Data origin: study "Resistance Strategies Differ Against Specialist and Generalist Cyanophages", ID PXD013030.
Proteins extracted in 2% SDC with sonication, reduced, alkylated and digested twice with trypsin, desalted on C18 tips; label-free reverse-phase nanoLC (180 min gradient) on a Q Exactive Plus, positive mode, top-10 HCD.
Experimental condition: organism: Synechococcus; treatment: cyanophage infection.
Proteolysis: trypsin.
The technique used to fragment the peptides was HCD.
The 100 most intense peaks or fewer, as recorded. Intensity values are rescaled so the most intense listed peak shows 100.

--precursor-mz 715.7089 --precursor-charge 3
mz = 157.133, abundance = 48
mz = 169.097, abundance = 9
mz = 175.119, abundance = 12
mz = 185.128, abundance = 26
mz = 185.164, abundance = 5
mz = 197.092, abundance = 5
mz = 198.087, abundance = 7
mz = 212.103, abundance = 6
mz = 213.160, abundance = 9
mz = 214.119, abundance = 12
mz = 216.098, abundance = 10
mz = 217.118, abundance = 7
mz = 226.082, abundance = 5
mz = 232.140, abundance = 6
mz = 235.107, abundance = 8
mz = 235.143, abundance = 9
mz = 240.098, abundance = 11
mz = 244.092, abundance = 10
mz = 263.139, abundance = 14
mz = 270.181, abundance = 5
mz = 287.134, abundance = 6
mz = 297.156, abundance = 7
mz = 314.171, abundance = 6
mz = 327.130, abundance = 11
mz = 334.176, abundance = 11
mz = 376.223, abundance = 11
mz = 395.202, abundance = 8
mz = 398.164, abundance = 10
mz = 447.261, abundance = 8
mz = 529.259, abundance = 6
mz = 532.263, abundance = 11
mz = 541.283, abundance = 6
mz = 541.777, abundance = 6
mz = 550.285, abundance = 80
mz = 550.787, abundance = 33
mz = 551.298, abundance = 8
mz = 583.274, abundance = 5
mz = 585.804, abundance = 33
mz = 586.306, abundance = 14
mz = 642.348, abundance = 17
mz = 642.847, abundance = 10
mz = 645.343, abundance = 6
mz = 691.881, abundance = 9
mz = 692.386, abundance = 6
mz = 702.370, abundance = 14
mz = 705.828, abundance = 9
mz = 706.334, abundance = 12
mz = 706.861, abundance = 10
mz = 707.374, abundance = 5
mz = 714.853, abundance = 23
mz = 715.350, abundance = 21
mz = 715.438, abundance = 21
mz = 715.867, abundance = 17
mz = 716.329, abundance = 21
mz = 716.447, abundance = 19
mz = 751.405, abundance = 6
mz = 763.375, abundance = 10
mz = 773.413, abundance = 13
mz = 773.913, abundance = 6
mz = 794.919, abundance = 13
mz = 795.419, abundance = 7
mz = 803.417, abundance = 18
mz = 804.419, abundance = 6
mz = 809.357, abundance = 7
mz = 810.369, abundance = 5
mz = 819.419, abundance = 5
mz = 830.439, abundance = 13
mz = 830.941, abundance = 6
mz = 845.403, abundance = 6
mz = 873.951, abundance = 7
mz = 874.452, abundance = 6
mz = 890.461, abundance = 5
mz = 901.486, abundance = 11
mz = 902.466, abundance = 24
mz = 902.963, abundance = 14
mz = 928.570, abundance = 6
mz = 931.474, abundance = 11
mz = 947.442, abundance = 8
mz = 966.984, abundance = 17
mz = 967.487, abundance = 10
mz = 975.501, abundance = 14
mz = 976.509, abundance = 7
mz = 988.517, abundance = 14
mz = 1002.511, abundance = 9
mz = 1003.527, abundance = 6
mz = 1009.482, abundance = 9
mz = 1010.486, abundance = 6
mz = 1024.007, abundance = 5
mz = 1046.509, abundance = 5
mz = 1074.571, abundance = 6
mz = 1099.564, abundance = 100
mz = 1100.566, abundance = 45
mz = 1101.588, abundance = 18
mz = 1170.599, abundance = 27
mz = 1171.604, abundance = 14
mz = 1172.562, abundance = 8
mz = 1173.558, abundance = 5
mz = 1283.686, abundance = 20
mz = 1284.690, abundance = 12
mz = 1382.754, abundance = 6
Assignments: [(175.119, "y1 +R"), (232.140, "y2 +G"), (395.202, "y3 +Y"), (532.263, "y4 +H"), (1382.754, "y13"), (691.881, "y13²⁺"), (773.413, "y14²⁺ +Y"), (185.128, "b2 +AI"), (314.171, "b3 +E"), (529.259, "b5 +NT"), (583.274, "b6-NH3"), (157.133, "a2"), (692.386, "y13²⁺ M+1"), (773.913, "y14²⁺ M+1")]
Suggested sequence: AIENTAYIIAPAQTGVHYGR (good)
Modifications: none
Molecular formula: C96H149N27O29
Calculated monoisotopic mass: 2144.1015 Da
Precursor error: +1.6 ppm
Bonds covered: 9 of 19
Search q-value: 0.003
Neutral mass: 2144.105 Da
Stretches of unproven order: A1-I2, N4-T5, I8-V16